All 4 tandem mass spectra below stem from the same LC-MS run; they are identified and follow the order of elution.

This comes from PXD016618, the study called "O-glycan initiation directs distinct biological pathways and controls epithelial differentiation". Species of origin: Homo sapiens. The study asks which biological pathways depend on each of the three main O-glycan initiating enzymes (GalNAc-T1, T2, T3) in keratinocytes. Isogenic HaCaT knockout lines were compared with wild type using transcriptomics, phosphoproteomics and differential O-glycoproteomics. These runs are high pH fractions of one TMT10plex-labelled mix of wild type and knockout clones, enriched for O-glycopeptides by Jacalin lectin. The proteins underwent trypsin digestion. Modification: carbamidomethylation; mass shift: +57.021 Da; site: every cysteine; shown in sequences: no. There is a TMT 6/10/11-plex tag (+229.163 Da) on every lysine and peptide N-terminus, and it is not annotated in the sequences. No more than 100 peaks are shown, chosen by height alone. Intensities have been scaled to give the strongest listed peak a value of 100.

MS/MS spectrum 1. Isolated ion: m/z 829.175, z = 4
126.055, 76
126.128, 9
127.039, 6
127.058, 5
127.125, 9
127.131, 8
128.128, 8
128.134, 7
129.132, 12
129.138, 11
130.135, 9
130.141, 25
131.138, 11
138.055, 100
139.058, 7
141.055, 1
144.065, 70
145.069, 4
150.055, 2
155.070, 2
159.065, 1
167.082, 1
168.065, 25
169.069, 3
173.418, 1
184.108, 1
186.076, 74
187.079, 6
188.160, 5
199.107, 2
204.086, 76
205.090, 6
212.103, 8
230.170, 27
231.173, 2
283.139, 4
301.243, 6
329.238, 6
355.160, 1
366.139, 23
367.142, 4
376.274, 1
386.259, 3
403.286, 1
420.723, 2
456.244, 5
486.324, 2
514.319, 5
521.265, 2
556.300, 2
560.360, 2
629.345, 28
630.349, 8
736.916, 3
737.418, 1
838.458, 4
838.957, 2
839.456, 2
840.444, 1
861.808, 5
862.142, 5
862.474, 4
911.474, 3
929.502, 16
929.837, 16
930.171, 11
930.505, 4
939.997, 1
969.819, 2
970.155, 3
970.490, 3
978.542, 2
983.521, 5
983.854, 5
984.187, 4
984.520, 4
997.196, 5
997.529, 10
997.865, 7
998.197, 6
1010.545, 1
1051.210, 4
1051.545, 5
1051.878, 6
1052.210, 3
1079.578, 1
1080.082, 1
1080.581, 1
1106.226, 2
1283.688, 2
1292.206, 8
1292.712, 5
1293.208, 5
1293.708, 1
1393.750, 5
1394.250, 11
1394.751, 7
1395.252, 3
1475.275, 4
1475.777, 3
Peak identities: 560.360 [y3 +PSK]; 736.916 [y11++]; 329.238 [b1 +V]; 386.259 [b2 +G]; 514.319 [b3 +Q]; 629.345 [b4 +D]; 840.444 [b6 +PN]; 911.474 [b7 +A]; 1010.545 [b8 +V]; 301.243 [a1]; 486.324 [a3]; 138.055 [HexNAc fragment oxonium]; 144.065 [HexNAc fragment oxonium]; 168.065 [HexNAc-2H2O oxonium]; 186.076 [HexNAc-H2O oxonium]; 204.086 [HexNAc oxonium]; 366.139 [HexHexNAc oxonium]; 861.808 [Y0+++]; 1292.206 [Y0++]; 1393.750 [Y1++]; 184.108 [PN-CO internal]; 199.107 [TP internal]; 212.103 [PN internal]; 283.139 [PNA internal]; 355.160 [PEQ internal]; 230.170 [cleaved tag]; 126.128 [reporter ion]; 127.125 [reporter ion]; 127.131 [reporter ion]; 128.128 [reporter ion]; 128.134 [reporter ion]; 129.132 [reporter ion]; 129.138 [reporter ion]; 130.135 [reporter ion]; 130.141 [reporter ion]; 131.138 [reporter ion]; 139.058 [HexNAc fragment oxonium isotope]; 145.069 [HexNAc fragment oxonium isotope]; 169.069 [HexNAc-2H2O oxonium isotope]; 187.079 [HexNAc-H2O oxonium isotope]; 205.090 [HexNAc oxonium isotope]; 231.173 [cleaved tag isotope]; 367.142 [HexHexNAc oxonium isotope]; 630.349 [b4 isotope]; 737.418 [y11++ isotope]; 862.142 [Y0+++ isotope]; 862.474 [Y0+++ 2nd isotope]; 1292.712 [Y0++ isotope]; 1293.208 [Y0++ 2nd isotope]; 1293.708 [Y0++ 3rd isotope]; 1394.250 [Y1++ isotope]; 1394.751 [Y1++ 2nd isotope]; 1395.252 [Y1++ 3rd isotope]
Proposed sequence: VGQDPNAVTPEQLTTSRPSK, carrying O-linked sugar of composition HexNAc2Hex2 (+730.264 Da) at an undetermined site
Match confidence: 0.90
Neutral mass: 3312.671 Da

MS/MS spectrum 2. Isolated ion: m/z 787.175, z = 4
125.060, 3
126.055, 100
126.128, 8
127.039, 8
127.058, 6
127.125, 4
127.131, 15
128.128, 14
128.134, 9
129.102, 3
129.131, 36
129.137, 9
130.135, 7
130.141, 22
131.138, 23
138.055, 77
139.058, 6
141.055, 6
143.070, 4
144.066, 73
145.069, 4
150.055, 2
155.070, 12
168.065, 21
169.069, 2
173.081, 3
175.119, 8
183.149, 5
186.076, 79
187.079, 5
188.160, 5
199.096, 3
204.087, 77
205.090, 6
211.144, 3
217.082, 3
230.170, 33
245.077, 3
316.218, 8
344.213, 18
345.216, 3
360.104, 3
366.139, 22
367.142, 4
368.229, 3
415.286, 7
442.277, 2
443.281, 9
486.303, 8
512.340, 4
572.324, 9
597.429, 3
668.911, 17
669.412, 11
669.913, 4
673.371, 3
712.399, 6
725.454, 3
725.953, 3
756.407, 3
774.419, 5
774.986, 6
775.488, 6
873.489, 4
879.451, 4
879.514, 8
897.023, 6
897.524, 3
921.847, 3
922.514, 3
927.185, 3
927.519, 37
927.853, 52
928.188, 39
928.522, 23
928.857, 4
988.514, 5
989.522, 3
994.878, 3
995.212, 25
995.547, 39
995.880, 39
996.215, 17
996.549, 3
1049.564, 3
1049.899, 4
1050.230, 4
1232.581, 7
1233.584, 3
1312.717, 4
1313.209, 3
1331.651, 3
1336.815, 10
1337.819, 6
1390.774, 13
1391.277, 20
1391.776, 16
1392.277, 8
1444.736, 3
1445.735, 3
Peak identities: 175.119 [y1 +R]; 486.303 [y4 +TPL]; 712.399 [y6 +PE]; 1336.815 [y10]; 668.911 [y10++]; 725.454 [y11++ +L]; 774.986 [y12++ +V]; 897.023 [y14++ +ED]; 344.213 [b1 +N]; 443.281 [b2 +V]; 572.324 [b3 +E]; 673.371 [b4 +T]; 774.419 [b5 +T]; 873.489 [b6 +V]; 988.514 [b7 +D]; 1232.581 [b9 +ED]; 1331.651 [b10 +V]; 1444.736 [b11 +L]; 368.229 [y3-NH3]; 756.407 [b5-H2O]; 316.218 [a1]; 415.286 [a2]; 138.055 [HexNAc fragment oxonium]; 144.066 [HexNAc fragment oxonium]; 168.065 [HexNAc-2H2O oxonium]; 186.076 [HexNAc-H2O oxonium]; 204.087 [HexNAc oxonium]; 366.139 [HexHexNAc oxonium]; 927.519 [Y0+++]; 995.212 [Y1+++]; 1390.774 [Y0++]; 183.149 [LP-CO internal]; 211.144 [LP internal]; 217.082 [DE-CO internal]; 245.077 [DE internal]; 360.104 [DED internal]; 512.340 [PGK internal]; 230.170 [cleaved tag]; 126.128 [reporter ion]; 127.125 [reporter ion]; 127.131 [reporter ion]; 128.128 [reporter ion]; 128.134 [reporter ion]; 129.131 [reporter ion]; 129.137 [reporter ion]; 130.135 [reporter ion]; 130.141 [reporter ion]; 131.138 [reporter ion]; 139.058 [HexNAc fragment oxonium isotope]; 145.069 [HexNAc fragment oxonium isotope]; 169.069 [HexNAc-2H2O oxonium isotope]; 187.079 [HexNAc-H2O oxonium isotope]; 205.090 [HexNAc oxonium isotope]; 345.216 [b1 isotope]; 367.142 [HexHexNAc oxonium isotope]; 669.412 [y10++ isotope]; 669.913 [y10++ 2nd isotope]; 725.953 [y11++ isotope]; 775.488 [y12++ isotope]; 897.524 [y14++ isotope]; 927.853 [Y0+++ isotope]; 928.188 [Y0+++ 2nd isotope]; 928.522 [Y0+++ 3rd isotope]; 989.522 [b7 isotope]; 995.547 [Y1+++ isotope]; 995.880 [Y1+++ 2nd isotope]; 996.215 [Y1+++ 3rd isotope]; 1233.584 [b9 isotope]; 1337.819 [y10 isotope]; 1391.277 [Y0++ isotope]; 1391.776 [Y0++ 2nd isotope]; 1392.277 [Y0++ 3rd isotope]; 1445.735 [b11 isotope]
Proposed sequence: NVETTVDEDVLPGKLPETPLR with O-linked sugar of composition HexNAc1Hex1 (+365.132 Da); the site is not settled
Match confidence: 0.90
Neutral mass: 3144.671 Da

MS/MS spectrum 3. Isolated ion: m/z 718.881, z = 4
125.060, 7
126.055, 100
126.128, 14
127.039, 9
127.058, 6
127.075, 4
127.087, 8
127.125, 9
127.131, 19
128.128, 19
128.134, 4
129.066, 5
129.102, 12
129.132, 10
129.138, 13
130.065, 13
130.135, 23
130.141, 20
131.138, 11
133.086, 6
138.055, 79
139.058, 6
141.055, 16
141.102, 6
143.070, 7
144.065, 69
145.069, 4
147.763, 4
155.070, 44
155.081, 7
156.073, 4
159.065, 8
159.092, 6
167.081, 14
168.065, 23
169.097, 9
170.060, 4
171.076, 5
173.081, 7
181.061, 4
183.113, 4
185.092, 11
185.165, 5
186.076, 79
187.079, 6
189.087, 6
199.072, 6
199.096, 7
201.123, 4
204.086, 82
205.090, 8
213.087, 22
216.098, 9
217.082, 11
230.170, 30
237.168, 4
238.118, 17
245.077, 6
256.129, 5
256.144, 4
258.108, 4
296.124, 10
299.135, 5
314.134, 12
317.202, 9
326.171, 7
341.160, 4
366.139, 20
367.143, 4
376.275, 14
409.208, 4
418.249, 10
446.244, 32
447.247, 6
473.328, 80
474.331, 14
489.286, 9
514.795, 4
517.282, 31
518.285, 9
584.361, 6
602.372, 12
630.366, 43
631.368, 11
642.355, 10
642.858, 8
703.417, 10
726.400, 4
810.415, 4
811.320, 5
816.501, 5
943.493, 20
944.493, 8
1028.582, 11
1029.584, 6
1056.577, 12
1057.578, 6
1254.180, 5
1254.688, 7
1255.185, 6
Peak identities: 376.275 [y1 +K]; 473.328 [y2 +P]; 237.168 [y2++]; 602.372 [y3 +E]; 703.417 [y4 +T]; 816.501 [y5 +L]; 1028.582 [y7 +PD]; 514.795 [y7++]; 642.355 [y10++ +PSA]; 726.400 [y12++ +PA]; 317.202 [b1 +S]; 446.244 [b2 +E]; 517.282 [b3 +A]; 630.366 [b4 +L]; 943.493 [b7 +PTD]; 1056.577 [b8 +L]; 584.361 [y3-H2O]; 418.249 [a2]; 489.286 [a3]; 138.055 [HexNAc fragment oxonium]; 144.065 [HexNAc fragment oxonium]; 168.065 [HexNAc-2H2O oxonium]; 186.076 [HexNAc-H2O oxonium]; 204.086 [HexNAc oxonium]; 366.139 [HexHexNAc oxonium]; 1254.180 [Y0++]; 141.102 [PA-CO internal]; 167.081 [PS-H2O internal]; 169.097 [PA internal]; 185.092 [PS internal]; 189.087 [TD-CO internal]; 199.072 [TD-H2O internal]; 213.087 [PD internal]; 217.082 [TD internal]; 238.118 [APS-H2O internal]; 256.129 [APS internal]; 296.124 [PTD-H2O internal]; 314.134 [PTD internal]; 326.171 [DLP internal]; 230.170 [cleaved tag]; 126.128 [reporter ion]; 127.125 [reporter ion]; 127.131 [reporter ion]; 128.128 [reporter ion]; 128.134 [reporter ion]; 129.132 [reporter ion]; 129.138 [reporter ion]; 130.135 [reporter ion]; 130.141 [reporter ion]; 131.138 [reporter ion]; 139.058 [HexNAc fragment oxonium isotope]; 145.069 [HexNAc fragment oxonium isotope]; 187.079 [HexNAc-H2O oxonium isotope]; 205.090 [HexNAc oxonium isotope]; 367.143 [HexHexNAc oxonium isotope]; 447.247 [b2 isotope]; 474.331 [y2 isotope]; 518.285 [b3 isotope]; 631.368 [b4 isotope]; 642.858 [y10++ isotope]; 944.493 [b7 isotope]; 1029.584 [y7 isotope]; 1057.578 [b8 isotope]; 1254.688 [Y0++ isotope]; 1255.185 [Y0++ 2nd isotope]
Proposed sequence: SEALPTDLPAPSAPDLTEPK with O-linked sugar of composition HexNAc1Hex1 (+365.132 Da) (unlocalised)
Match confidence: 0.90
Neutral mass: 2871.495 Da

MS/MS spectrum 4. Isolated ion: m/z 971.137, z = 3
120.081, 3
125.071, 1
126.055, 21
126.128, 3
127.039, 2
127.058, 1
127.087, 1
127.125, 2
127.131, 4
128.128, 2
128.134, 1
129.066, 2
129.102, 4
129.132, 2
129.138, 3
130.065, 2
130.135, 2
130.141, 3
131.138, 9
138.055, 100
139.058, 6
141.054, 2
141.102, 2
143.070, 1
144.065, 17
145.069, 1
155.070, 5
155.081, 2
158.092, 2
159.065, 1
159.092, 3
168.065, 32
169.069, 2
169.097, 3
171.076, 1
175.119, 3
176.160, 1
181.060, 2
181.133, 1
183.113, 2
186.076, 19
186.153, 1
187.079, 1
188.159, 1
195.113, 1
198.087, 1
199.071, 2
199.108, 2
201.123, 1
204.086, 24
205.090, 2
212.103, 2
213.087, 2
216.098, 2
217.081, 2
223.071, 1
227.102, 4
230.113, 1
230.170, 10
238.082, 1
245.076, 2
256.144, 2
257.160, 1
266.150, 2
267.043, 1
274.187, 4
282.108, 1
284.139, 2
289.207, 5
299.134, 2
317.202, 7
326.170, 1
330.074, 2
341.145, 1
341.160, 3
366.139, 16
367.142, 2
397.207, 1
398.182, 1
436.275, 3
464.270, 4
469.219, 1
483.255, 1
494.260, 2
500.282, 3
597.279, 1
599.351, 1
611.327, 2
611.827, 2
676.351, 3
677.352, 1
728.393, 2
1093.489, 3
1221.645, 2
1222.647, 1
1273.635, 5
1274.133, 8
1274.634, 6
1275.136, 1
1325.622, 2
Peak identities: 175.119 [y1 +R]; 274.187 [y2 +V]; 500.282 [y4 +PE]; 599.351 [y5 +V]; 728.393 [y6 +E]; 1221.645 [y11]; 611.327 [y11++]; 317.202 [b1 +S]; 464.270 [b2 +F]; 676.351 [b4 +PD]; 1325.622 [b10]; 158.092 [y1-NH3]; 257.160 [y2-NH3]; 483.255 [y4-NH3]; 289.207 [a1]; 436.275 [a2]; 138.055 [HexNAc fragment oxonium]; 144.065 [HexNAc fragment oxonium]; 168.065 [HexNAc-2H2O oxonium]; 186.076 [HexNAc-H2O oxonium]; 204.086 [HexNAc oxonium]; 366.139 [HexHexNAc oxonium]; 1273.635 [Y0++]; 141.102 [PA-CO internal]; 169.097 [PA internal]; 195.113 [PP internal]; 199.108 [EP-CO internal]; 213.087 [PD internal]; 217.081 [DE-CO internal]; 227.102 [EP internal]; 245.076 [DE internal]; 266.150 [PPA internal]; 326.170 [EVP internal]; 341.145 [PDQ internal]; 397.207 [PALD internal]; 494.260 [PPALD internal]; 120.081 [imm(F)]; 230.170 [cleaved tag]; 126.128 [reporter ion]; 127.125 [reporter ion]; 127.131 [reporter ion]; 128.128 [reporter ion]; 128.134 [reporter ion]; 129.132 [reporter ion]; 129.138 [reporter ion]; 130.135 [reporter ion]; 130.141 [reporter ion]; 131.138 [reporter ion]; 139.058 [HexNAc fragment oxonium isotope]; 145.069 [HexNAc fragment oxonium isotope]; 169.069 [HexNAc-2H2O oxonium isotope]; 187.079 [HexNAc-H2O oxonium isotope]; 205.090 [HexNAc oxonium isotope]; 367.142 [HexHexNAc oxonium isotope]; 611.827 [y11++ isotope]; 677.352 [b4 isotope]; 1222.647 [y11 isotope]; 1274.133 [Y0++ isotope]; 1274.634 [Y0++ 2nd isotope]; 1275.136 [Y0++ 3rd isotope]
Proposed sequence: SFPDQFSTGEPPALDEVPEVR + O-linked sugar of composition HexNAc1Hex1 (+365.132 Da) (site open)
Match confidence: 0.90
Neutral mass: 2910.389 Da